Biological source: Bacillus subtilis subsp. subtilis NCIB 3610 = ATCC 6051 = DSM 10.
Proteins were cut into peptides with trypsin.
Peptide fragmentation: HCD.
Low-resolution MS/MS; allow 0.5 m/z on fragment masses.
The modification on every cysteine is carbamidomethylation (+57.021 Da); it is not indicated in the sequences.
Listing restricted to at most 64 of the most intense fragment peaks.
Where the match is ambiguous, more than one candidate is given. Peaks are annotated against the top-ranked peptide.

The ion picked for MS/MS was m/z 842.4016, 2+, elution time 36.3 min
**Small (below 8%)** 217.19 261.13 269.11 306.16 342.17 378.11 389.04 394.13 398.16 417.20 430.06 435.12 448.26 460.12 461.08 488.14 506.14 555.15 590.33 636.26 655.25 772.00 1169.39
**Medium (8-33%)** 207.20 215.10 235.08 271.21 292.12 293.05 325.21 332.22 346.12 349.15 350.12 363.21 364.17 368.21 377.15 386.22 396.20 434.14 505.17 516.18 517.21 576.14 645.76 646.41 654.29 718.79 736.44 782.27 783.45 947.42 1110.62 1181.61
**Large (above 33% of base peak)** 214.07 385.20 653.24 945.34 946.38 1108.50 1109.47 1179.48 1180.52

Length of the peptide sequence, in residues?
Residue count: 14.

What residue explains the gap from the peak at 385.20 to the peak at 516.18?
With a residue mass of 131.04, methionine (M) matches the gap of 130.98.

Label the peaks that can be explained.
b3 at 214.07; a4 at 349.15; y3-NH3 at 368.21; b4 at 377.15; y3 at 385.20; y3+i at 386.22; b5-NH3 at 488.14; b5 at 505.17; y4 at 516.18; y4+i at 517.21; b6 at 576.14; y9²⁺ at 590.33; y5-NH3 at 636.26; y5 at 653.24; y6 at 782.27; y7 at 945.34; y8 at 1108.50; y9 at 1179.48

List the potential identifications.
{"AAAYQAYYEHMPLR": 0.99}

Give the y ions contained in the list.
y3, y4, y5, y6, y7, y8 and y9.

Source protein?
Alkaline phosphatase D (phoD, P42251), residues 292 to 305.

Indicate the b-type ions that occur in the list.
b3, b4, b5 and b6.